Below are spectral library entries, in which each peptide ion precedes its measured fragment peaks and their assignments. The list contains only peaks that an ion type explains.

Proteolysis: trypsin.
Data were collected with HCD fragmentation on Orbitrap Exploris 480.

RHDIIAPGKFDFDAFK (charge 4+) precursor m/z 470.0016
120.082 380 imm(F)
129.103 592 y1-H2O
130.087 240 y1-NH3
147.114 473 y1
186.126 153 internal-GK
205.102 482 b3(2+)
261.643 186 b4(2+)
283.180 121 internal-PGK
294.183 191 y2
318.187 94 b5(2+)
365.220 139 y3
391.190 176 b3-H2O
409.196 979 b3
480.251 85 y4
509.260 77 y8(2+)
522.281 999 b4
537.773 112 y9(2+)
545.276 73 internal-PGKFD
586.297 858 y10(2+)
621.812 275 y11(2+)
635.365 214 b5
706.405 117 b6
742.348 205 y6
889.419 296 y7
1074.535 216 y9
Conf.: confident, 99%